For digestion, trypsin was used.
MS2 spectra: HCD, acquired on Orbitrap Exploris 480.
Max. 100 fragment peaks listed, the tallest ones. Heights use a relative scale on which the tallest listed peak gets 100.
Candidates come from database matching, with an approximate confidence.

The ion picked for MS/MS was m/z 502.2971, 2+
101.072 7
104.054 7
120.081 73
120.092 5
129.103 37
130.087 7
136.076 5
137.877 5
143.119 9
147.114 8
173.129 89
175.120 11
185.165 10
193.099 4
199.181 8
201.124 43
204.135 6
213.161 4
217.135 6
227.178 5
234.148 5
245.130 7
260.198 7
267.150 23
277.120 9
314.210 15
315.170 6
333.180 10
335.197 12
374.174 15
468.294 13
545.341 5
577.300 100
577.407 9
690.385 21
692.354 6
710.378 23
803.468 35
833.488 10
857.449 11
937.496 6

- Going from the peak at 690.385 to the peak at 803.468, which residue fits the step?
  The two peaks differ by 113.083; this matches leucine or isoleucine (L/I), residue mass 113.084.

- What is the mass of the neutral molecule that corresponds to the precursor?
  By the relation M = (m/z − 1.00728) × 2, M is 1002.580 Da.

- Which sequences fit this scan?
  TVLLPFEGK
Probability: 0.99

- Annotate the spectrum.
  577.300,y5
173.129,a2
120.081,imm. F
201.124,b2
129.103,y1-H2O
803.468,y7
690.385,y6
314.210,b3
374.174,internal PFE
185.165,internal VL-CO
333.180,y3
277.120,internal FE
147.114,y1
199.181,internal LL-CO
245.130,internal PF
130.087,y1-NH3
217.135,internal PF-CO
204.135,y2
315.170,y3-H2O
227.178,internal LL
213.161,internal VL